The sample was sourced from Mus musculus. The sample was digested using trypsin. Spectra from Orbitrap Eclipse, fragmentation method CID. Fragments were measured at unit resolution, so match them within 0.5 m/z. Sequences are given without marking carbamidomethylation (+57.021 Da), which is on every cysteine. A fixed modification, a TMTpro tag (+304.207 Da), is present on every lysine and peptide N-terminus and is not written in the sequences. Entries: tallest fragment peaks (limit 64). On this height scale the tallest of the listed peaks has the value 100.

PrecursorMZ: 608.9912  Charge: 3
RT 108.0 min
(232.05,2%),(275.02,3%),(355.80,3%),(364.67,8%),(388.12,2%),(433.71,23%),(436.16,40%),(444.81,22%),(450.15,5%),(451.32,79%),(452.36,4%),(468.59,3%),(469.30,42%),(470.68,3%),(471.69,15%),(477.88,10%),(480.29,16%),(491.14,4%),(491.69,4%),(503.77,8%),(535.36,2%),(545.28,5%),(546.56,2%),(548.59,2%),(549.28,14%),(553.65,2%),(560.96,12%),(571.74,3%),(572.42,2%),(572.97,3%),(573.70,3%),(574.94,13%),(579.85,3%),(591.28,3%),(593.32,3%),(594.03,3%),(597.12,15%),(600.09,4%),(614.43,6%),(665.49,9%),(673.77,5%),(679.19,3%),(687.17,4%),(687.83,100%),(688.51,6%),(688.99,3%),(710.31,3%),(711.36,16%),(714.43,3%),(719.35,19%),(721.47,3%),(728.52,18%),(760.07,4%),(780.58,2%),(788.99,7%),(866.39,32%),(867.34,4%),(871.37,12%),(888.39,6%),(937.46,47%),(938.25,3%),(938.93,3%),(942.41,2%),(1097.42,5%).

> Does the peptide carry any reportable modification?
Nope.

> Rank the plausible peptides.
1) WDLFACNYK (confident)

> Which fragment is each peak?
| m/z | ion |
|---|---|
| 451.32 | y1 +K |
| 614.43 | y2 +Y |
| 728.52 | y3 +N |
| 364.67 | y3(2+) |
| 888.39 | y4 +C |
| 444.81 | y4(2+) |
| 480.29 | y5(2+) +A |
| 719.35 | b3 +WDL |
| 866.39 | b4 +F |
| 433.71 | b4(2+) |
| 937.46 | b5 +A |
| 469.30 | b5(2+) |
| 549.28 | b6(2+) +C |
| 687.83 | b8(2+) +NY |
| 711.36 | y3-NH3 |
| 871.37 | y4-NH3 |
| 942.41 | y5-NH3 |
| 471.69 | y5-NH3(2+) or y5-H2O(2+) |
| 452.36 | y1 M+1 |
| 867.34 | b4 M+1 |

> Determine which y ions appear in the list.
y1, y2, y3, y4 and y5.

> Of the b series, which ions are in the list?
b3, b4, b5, b6 and b8.

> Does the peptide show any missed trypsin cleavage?
Zero missed sites.